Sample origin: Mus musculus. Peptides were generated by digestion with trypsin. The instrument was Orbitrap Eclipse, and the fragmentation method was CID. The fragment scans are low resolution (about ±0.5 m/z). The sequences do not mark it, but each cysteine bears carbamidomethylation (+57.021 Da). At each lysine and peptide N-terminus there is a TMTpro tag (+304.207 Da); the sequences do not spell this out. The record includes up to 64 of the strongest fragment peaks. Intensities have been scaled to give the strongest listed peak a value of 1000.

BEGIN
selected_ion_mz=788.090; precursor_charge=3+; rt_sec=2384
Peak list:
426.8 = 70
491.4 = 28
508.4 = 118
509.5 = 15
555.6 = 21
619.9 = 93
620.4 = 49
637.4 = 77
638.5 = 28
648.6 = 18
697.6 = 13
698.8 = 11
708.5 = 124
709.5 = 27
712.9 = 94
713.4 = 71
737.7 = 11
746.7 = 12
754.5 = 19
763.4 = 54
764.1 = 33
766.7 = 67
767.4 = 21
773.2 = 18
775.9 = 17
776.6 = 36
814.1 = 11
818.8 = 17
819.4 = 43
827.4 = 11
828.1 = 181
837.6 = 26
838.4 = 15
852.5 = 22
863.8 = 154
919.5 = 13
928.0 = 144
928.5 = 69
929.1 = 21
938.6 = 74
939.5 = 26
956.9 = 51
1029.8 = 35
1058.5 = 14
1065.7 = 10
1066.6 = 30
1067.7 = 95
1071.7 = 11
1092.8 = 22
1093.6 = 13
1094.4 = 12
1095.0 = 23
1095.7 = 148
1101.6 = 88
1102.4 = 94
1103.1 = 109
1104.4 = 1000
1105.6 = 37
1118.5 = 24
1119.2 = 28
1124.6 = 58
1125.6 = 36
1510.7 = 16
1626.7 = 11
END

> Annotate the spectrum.
426.8 (b2 2+); 508.4 (y2); 509.5 (y2 M+1); 555.6 (b4 2+); 619.9 (b5 2+); 637.4 (y3); 638.5 (y3 M+1); 708.5 (y4); 712.9 (b7 2+); 763.4 (b8 2+); 828.1 (b9 2+); 837.6 (y5); 852.5 (b2); 863.8 (b10 2+); 928.0 (b11 2+); 938.6 (y6); 939.5 (y6 M+1); 1067.7 (y7); 1124.6 (y8); 1125.6 (y8 M+1)

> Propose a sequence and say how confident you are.
#1 KDEQEGETEAEGK	almost certain, 99%

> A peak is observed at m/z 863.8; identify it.
The peak at m/z 863.8 is b10 2+: the first 10 residues (KDEQEGETEA), charge 2+.